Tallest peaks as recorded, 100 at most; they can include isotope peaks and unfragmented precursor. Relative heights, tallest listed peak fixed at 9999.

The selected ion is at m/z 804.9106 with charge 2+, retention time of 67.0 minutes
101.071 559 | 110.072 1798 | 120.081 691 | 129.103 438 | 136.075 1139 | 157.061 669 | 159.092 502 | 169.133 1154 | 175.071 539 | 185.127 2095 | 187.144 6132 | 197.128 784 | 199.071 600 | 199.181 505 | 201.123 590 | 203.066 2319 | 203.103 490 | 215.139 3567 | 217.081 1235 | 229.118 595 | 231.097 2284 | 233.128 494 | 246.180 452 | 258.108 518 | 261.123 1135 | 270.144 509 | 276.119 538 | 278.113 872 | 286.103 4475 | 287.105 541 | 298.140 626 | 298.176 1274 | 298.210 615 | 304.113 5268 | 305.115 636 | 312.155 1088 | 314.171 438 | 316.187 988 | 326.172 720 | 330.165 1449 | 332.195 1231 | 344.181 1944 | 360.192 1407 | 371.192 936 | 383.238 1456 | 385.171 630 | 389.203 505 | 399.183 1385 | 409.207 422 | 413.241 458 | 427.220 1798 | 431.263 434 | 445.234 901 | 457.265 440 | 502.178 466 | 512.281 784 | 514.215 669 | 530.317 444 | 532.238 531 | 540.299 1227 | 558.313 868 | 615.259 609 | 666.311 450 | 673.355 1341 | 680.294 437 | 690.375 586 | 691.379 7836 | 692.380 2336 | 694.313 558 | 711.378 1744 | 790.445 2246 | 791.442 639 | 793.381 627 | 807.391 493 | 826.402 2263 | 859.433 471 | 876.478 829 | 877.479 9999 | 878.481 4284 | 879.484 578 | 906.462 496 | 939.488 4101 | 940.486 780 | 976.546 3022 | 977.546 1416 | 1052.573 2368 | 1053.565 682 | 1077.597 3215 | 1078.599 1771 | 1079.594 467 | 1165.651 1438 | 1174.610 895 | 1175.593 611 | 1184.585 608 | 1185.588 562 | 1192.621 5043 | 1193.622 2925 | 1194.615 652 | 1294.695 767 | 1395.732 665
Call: SDTIDTVSVPYVFR[Label:13C(6)15N(4)] 0.99
Error: -0.3 ppm; Explained intensity: 64%; Protein match: DNA-directed RNA polymerase I subunit RPA2 (POLR1B, Q9H9Y6); Measured neutral mass: 1607.807 Da; Order not fixed by the main ion series: S1-D2, P10-Y11
Annotated peaks:
| m/z | ion |
|---|---|
| 120.081 | imm(F) |
| 136.075 | imm(Y) |
| 169.133 | int. VP-CO |
| 175.071 | a2 |
| 185.127 | y1 |
| 187.144 | int. TI-CO |
| 197.128 | int. VP |
| 199.071 | int. DT-H2O |
| 201.123 | int. TV |
| 203.066 | b2 |
| 215.139 | int. TI |
| 217.081 | int. DT |
| 229.118 | int. ID |
| 233.128 | int. PY-CO |
| 261.123 | int. PY |
| 276.119 | a3 |
| 286.103 | b3-H2O |
| 287.105 | b3-H2O isotope |
| 304.113 | b3 |
| 305.115 | b3 isotope |
| 312.155 | int. DTI-H2O |
| 330.165 | int. DTI |
| 332.195 | y2 |
| 360.192 | int. VPY |
| 399.183 | b4-H2O |
| 431.263 | y3 |
| 514.215 | b5-H2O |
| 615.259 | b6-H2O |
| 691.379 | y5 |
| 692.380 | y5 isotope |
| 790.445 | y6 |
| 791.442 | y6 isotope |
| 877.479 | y7 |
| 878.481 | y7 isotope |
| 879.484 | y7 2nd isotope |
| 976.546 | y8 |
| 977.546 | y8 isotope |
| 1077.597 | y9 |
| 1078.599 | y9 isotope |
| 1079.594 | y9 2nd isotope |
| 1174.610 | y10-H2O |
| 1175.593 | y10-NH3 |
| 1192.621 | y10 |
| 1193.622 | y10 isotope |
| 1194.615 | y10 2nd isotope |

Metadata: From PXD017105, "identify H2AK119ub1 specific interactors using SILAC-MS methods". This sample is of Homo sapiens origin. Experimental condition: strain: HEK293T; material: nuclear extract pull-down; extract: mononucleosome pull-down, in-gel digest; bait: H2AK119ub1 mononucleosome and unmodified H2A mononucleosome mixed. Digestion protease: trypsin. Fragment spectra were generated by HCD and measured on Q Exactive.